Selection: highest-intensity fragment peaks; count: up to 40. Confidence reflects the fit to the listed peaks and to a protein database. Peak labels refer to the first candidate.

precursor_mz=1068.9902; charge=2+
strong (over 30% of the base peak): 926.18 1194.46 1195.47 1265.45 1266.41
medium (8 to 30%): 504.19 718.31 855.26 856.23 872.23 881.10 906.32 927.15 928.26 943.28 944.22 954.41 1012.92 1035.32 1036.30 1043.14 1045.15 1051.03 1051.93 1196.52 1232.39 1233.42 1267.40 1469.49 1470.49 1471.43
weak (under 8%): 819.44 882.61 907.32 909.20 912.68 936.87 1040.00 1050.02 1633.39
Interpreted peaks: {"504.19": "y4", "718.31": "y6", "819.44": "y7", "1194.46": "y10", "1265.45": "y11", "1469.49": "y13", "881.10": "y15 2+", "954.41": "y16 2+", "872.23": "b7", "943.28": "b8", "855.26": "b7-NH3", "926.18": "b8-NH3", "856.23": "b7-NH3 iso1", "927.15": "b8-NH3 iso1", "1195.47": "y10 iso1", "1266.41": "y11 iso1", "1470.49": "y13 iso1"}
Hits:
1) DNFYQGFAPDYTTIDLEK (0.99)
PTMs: none | Formula: C98H137N21O33 | Calculated mass: 2135.9688 Da | Mass error: -1.4 ppm | Share of listed intensity explained: 65% | Backbone bonds with an ion: 8 of 17

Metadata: Digestion enzyme: trypsin. Fragmentation mode: CID. Fragments were measured at unit resolution, so match them within 0.5 m/z.